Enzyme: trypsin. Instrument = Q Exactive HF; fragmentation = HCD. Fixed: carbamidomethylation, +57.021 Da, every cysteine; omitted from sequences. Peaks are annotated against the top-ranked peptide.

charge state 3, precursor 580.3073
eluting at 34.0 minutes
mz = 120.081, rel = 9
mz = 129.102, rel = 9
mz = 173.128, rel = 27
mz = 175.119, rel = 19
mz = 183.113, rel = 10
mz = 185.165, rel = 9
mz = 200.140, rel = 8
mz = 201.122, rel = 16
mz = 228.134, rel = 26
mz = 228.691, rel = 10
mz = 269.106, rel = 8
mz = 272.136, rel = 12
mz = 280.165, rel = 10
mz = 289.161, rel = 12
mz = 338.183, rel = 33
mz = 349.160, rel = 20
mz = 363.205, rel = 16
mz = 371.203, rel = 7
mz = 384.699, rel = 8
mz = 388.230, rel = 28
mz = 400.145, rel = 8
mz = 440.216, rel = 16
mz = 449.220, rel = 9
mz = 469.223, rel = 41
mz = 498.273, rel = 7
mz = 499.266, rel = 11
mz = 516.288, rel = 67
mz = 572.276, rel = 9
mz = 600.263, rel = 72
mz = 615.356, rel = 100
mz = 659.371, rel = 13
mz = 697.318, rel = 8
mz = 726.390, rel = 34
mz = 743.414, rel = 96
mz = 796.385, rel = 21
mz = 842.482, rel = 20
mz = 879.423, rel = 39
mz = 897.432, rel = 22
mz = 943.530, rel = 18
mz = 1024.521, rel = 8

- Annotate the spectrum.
  175.119 y1 +R | 289.161 y2 +N | 388.230 y3 +V | 516.288 y4 +Q | 615.356 y5 +V | 743.414 y6 +Q | 842.482 y7 +V | 943.530 y8 +T | 201.122 b2 +TV | 338.183 b3 +H | 469.223 b4 +M | 600.263 b5 +M | 697.318 b6 +P | 349.160 b6^2 | 796.385 b7 +V | 897.432 b8 +T | 449.220 b8^2 | 272.136 y2-17 | 371.203 y3-17 | 499.266 y4-17 | 726.390 y6-17 | 183.113 b2-18 | 879.423 b8-18 | 440.216 b8-18^2 | 173.128 a2 | 200.140 internal VQ-28 | 228.134 internal VQ | 269.106 internal HM | 400.145 internal HMM

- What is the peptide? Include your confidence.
  TVHMMPVTVQVQVNR
Confidence: confident, 99%

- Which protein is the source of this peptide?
  Mucin-2 (A0A8D1ICB6), residues 3595 to 3609; it is shared, with other genes numbering 18.